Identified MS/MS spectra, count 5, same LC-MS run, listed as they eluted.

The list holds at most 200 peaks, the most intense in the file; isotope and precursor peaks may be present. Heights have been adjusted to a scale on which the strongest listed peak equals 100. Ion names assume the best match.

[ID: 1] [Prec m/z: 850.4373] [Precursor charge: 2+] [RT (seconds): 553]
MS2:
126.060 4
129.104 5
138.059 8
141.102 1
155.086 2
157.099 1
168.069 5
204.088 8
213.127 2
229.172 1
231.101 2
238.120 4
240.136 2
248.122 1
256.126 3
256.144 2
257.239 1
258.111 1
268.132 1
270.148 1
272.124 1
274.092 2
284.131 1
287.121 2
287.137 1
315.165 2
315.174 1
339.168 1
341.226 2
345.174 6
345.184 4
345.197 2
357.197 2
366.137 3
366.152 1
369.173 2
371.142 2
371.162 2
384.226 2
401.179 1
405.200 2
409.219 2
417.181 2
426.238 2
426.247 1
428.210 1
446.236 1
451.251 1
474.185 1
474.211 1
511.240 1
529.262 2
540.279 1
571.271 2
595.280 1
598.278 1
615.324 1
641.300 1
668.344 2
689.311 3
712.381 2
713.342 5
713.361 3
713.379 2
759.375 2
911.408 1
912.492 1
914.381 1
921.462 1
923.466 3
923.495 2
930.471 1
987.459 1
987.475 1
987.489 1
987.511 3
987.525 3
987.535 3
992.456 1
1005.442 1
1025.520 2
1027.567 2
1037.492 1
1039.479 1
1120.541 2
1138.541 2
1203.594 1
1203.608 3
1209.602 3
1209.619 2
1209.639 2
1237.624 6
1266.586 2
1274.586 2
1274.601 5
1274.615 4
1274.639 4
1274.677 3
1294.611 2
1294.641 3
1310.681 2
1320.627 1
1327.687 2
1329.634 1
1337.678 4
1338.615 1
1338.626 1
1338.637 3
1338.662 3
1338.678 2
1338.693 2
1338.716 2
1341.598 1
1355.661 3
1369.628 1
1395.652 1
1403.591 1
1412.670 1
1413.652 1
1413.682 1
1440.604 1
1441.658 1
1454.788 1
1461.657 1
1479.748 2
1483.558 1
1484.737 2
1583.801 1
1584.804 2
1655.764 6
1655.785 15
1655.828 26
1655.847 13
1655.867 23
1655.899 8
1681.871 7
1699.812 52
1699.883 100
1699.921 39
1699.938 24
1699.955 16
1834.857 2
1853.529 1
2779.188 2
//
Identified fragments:
y3: 248.122
b3: 270.148
y4: 345.174
b4-NH3: 409.219
b4: 426.247
y5-H2O: 428.210
y5: 446.236
b7: 713.361
b9-NH3: 923.466
y10: 987.525
b10: 1027.567
b11-NH3: 1138.541
y12: 1203.594
b12-NH3: 1237.624
y13: 1274.639
b13-H2O: 1337.678
b13-NH3: 1338.662
b13: 1355.661
y14-NH3: 1413.682
y15-NH3: 1484.737
prec: 1699.883
Call: TPARASEARSQVTPSAA
How sure: fairly high
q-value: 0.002
Source protein: Low-density lipoprotein receptor-related protein 10 (LRP10, Q7Z4F1)
Organism: Homo sapiens

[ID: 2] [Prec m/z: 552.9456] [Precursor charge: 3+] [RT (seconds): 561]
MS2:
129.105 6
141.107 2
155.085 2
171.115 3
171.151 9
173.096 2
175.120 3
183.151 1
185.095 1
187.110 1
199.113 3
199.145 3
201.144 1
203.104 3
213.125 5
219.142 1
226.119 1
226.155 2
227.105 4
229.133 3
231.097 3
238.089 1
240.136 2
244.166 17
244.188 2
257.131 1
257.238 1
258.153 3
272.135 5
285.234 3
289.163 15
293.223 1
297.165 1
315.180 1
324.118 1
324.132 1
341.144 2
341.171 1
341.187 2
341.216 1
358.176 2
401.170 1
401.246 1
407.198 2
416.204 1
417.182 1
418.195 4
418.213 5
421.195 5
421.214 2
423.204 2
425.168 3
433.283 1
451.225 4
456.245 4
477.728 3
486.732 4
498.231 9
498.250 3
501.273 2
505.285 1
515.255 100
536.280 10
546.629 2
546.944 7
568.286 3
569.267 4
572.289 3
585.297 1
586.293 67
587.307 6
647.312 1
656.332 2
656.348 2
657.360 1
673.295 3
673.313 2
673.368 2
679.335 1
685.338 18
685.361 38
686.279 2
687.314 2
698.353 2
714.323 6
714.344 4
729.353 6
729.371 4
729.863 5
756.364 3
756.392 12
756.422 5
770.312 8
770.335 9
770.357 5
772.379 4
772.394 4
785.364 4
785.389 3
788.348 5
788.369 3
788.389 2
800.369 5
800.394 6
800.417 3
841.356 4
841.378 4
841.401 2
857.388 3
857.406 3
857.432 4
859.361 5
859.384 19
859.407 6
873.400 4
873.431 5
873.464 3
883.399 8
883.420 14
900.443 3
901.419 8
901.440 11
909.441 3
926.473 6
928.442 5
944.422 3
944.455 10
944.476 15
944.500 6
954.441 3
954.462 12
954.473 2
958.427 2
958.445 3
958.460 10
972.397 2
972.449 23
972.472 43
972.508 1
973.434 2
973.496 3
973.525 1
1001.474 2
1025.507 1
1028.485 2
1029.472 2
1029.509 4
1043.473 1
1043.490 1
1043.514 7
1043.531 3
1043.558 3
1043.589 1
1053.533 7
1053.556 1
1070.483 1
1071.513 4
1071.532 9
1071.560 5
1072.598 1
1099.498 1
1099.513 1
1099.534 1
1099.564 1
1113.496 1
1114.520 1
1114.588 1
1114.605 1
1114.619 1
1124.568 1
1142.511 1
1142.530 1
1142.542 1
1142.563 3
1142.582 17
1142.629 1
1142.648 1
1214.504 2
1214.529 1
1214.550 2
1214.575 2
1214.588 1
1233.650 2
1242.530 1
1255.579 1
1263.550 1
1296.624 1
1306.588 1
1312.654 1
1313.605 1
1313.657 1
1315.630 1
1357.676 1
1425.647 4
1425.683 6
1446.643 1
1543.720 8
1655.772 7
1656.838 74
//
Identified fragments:
int(TA-H2O): 155.085
int(AV): 171.115
int(TA): 173.096
y1: 175.120
a2: 183.151
int(PS): 185.095
int(PE): 227.105
y2-NH3: 272.135
y2: 289.163
int(PEN): 341.144
int(PSR): 341.187
y3-NH3: 401.170
y3: 418.213
b9^2: 451.225
b10-H2O^2: 477.728
b10^2: 486.732
y4-NH3: 498.231
y10^2: 501.273
y4: 515.255
b11^2: 536.280
prec-H2O^3: 546.944
y5-H2O: 568.286
y5-NH3: 569.267
y5: 586.293
b6: 656.332
y6: 685.361
y7: 756.392
y15^2: 772.379
a8: 772.394
b8: 800.394
y8: 857.432
a9: 873.431
b9-H2O: 883.420
b9: 901.440
a10: 944.476
b10-H2O: 954.462
b10: 972.472
y10: 1001.474
a11: 1043.558
b11-H2O: 1053.533
y11-H2O: 1070.483
y11-NH3: 1071.513
b11: 1071.532
a12: 1114.588
b12-H2O: 1124.568
b12: 1142.582
y14: 1446.643
y15: 1543.720
prec: 1656.838
Call: LPSRDSSGTAVAPENR
How sure: high
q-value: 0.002
Source protein: NEDD4-like E3 ubiquitin-protein ligase WWP2 (WWP2, O00308)
Organism: Homo sapiens

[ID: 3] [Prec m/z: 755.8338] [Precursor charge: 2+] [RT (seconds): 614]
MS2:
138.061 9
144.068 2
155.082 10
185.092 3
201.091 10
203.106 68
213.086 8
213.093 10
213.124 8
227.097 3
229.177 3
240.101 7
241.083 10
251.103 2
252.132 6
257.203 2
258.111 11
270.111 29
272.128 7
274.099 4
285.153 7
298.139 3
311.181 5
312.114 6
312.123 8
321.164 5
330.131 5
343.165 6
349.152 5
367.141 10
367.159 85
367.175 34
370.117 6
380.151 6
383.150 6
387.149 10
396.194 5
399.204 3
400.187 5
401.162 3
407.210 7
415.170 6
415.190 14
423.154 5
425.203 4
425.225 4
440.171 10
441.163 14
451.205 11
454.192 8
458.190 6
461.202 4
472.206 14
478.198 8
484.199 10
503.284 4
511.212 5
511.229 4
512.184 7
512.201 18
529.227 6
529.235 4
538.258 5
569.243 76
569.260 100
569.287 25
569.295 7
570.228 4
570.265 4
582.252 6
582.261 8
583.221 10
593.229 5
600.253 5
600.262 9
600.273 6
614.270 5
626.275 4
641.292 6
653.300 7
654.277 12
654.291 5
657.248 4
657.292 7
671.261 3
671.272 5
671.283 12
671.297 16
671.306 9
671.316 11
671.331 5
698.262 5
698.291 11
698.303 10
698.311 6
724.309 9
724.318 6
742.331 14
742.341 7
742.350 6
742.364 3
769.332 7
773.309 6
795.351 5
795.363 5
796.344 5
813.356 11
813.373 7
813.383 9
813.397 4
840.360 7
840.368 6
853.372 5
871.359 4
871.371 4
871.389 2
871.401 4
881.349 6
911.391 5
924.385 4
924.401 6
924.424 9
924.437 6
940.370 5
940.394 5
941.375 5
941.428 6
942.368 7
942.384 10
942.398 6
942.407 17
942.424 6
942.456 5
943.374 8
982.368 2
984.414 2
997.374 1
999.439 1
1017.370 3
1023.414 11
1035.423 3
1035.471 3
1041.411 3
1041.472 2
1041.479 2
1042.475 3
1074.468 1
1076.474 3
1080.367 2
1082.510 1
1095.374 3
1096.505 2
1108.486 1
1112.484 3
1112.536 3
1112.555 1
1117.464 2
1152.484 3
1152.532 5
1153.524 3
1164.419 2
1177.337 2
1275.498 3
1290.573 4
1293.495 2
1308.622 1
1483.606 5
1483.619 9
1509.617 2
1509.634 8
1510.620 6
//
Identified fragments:
y2-H2O: 185.092
y2: 203.106
b2-H2O: 240.101
b2-NH3: 241.083
int(PGP): 252.132
b2: 258.111
int(GPD): 270.111
int(EAA): 272.128
int(AAAA): 285.153
int(AEP): 298.139
int(EEA-H2O): 312.123
int(EEA): 330.131
int(EAAA): 343.165
int(PGPD): 367.159
b3-NH3: 370.117
b3: 387.149
int(EEAA): 401.162
y4: 415.190
b4-H2O: 440.171
b4-NH3: 441.163
y5-H2O: 454.192
b4: 458.190
y5: 472.206
b5-H2O: 511.212
b5-NH3: 512.201
b5: 529.227
y6: 569.260
b6-H2O: 582.252
b6-NH3: 583.221
b6: 600.262
b7-H2O: 653.300
b7-NH3: 654.277
b7: 671.297
y7: 698.303
b8-H2O: 724.318
b8: 742.341
y8: 769.332
b9-H2O: 795.363
b9-NH3: 796.344
b9: 813.373
y9: 840.368
y10: 911.391
b10-H2O: 924.401
b10: 942.407
y12-H2O: 1035.471
b12: 1096.505
b14-H2O: 1290.573
b14: 1308.622
Call: QEEAAAAAAEPGPDPS
How sure: high
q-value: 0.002
Source protein: Actin-related protein 2/3 complex subunit 5-like protein (ARPC5L, Q9BPX5)
Organism: Homo sapiens

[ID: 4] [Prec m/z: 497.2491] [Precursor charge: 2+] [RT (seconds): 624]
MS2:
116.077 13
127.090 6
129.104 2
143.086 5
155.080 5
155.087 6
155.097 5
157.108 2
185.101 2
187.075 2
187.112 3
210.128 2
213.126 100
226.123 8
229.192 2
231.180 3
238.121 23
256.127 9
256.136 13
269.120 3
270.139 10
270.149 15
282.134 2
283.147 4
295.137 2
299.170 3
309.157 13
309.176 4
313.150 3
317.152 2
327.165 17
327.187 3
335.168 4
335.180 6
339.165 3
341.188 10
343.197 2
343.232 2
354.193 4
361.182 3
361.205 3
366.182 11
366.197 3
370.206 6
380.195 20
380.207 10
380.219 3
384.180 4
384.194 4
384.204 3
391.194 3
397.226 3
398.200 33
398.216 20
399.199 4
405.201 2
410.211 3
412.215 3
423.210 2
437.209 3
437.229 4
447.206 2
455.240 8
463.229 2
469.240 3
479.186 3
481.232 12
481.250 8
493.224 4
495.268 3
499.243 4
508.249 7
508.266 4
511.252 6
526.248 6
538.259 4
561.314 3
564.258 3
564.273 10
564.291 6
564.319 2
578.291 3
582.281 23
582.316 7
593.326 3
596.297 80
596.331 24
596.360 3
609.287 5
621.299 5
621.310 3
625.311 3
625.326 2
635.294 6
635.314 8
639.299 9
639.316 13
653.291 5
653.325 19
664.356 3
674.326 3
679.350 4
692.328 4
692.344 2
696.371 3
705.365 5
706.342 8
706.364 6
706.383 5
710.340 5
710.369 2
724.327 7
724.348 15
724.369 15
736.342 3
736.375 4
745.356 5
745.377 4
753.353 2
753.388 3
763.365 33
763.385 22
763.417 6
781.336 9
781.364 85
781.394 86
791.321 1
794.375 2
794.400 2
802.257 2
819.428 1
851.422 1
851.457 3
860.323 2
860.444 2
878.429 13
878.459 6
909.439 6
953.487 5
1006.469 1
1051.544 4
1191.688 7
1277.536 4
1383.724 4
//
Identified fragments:
int(GP-CO): 127.090
b2: 143.086
int(GP): 155.080
y2: 213.126
int(AGP): 226.123
int(GPT-H2O): 238.121
int(GPT): 256.127
y3: 270.149
int(AGPT): 327.165
y4: 341.188
a5: 370.206
b5-H2O: 380.195
int(PSAAG): 384.194
b5: 398.200
b5 13C: 399.199
y5: 412.215
y6-H2O: 481.232
int(PSAAGP): 481.250
b6: 495.268
y6: 499.243
b7-H2O: 564.273
y7-H2O: 578.291
b7: 582.281
y7: 596.297
a8: 625.326
b8-H2O: 635.314
b8: 653.325
y8-H2O: 679.350
a9: 696.371
b9-H2O: 706.342
b9: 724.369
a10: 753.388
b10-H2O: 763.365
b10: 781.394
y9: 794.400
y10: 851.422
b11-H2O: 860.444
b11: 878.429
Call: AAGPTPSAAGPP
How sure: high
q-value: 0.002
Source protein: Alpha-2-HS-glycoprotein (AHSG, P12763)
Organism: Bos taurus

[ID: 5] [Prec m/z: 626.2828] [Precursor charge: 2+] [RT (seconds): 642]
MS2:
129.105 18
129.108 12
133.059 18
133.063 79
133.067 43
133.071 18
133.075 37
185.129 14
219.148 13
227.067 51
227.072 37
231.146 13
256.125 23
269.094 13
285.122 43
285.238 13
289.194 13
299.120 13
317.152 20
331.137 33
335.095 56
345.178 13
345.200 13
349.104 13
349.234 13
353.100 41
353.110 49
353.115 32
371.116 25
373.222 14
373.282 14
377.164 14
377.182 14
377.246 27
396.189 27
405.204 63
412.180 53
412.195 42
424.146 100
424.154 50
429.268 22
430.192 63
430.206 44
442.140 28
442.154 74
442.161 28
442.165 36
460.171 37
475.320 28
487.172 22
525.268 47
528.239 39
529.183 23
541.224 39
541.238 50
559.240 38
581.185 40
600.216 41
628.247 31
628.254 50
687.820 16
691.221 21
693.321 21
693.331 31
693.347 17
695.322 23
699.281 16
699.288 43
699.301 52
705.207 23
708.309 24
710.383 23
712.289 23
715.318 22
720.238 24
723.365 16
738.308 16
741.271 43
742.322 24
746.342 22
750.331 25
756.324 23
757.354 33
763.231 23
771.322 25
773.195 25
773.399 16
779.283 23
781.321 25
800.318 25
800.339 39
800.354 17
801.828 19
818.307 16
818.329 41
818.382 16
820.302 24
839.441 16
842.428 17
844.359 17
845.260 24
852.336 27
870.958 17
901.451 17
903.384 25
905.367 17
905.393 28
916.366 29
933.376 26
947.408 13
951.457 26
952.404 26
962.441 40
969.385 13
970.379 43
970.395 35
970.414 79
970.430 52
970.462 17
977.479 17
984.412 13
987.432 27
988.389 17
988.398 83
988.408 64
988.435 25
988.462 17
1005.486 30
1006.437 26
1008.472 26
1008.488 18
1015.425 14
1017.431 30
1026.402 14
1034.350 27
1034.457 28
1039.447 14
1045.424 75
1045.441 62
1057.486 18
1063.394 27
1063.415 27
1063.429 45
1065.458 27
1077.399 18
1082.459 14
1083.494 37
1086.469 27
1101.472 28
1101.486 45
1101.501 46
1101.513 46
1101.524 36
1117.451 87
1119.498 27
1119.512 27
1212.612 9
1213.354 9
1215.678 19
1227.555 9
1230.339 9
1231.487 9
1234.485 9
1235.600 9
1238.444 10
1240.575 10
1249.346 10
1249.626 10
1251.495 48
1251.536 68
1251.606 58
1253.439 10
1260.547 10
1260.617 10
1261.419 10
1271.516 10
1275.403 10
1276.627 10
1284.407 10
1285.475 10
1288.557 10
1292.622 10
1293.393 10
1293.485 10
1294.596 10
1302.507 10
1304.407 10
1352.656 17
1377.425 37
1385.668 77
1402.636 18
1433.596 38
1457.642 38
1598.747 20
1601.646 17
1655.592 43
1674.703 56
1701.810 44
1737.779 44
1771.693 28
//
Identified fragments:
y1: 133.063
b2-H2O: 227.067
b4-H2O: 371.116
b5-H2O: 442.154
b5: 460.171
b6-H2O: 541.224
b6: 559.240
b7-H2O: 628.254
y7: 693.331
b8-H2O: 699.288
b9-H2O: 800.339
b9: 818.329
b10: 905.393
b11-H2O: 988.408
b11: 1006.437
b12-H2O: 1101.501
b12: 1119.512
Call: EDGSAVSATSTIN
How sure: high
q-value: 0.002

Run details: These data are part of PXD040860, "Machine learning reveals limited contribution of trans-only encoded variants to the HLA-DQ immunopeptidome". Material from Homo sapiens was analysed. Sample conditions: run type: fraction series; strain: IHW09090; material: HLA-homozygous B lymphoblastoid cells; medium: RPMI with 15% fetal bovine serum and sodium pyruvate; extract: HLA-DQ-bound peptides (SPVL3 antibody affinity eluate); fraction: RP-HPLC fraction 15. No protease was added before measurement. Spectra were acquired on TripleTOF 5600.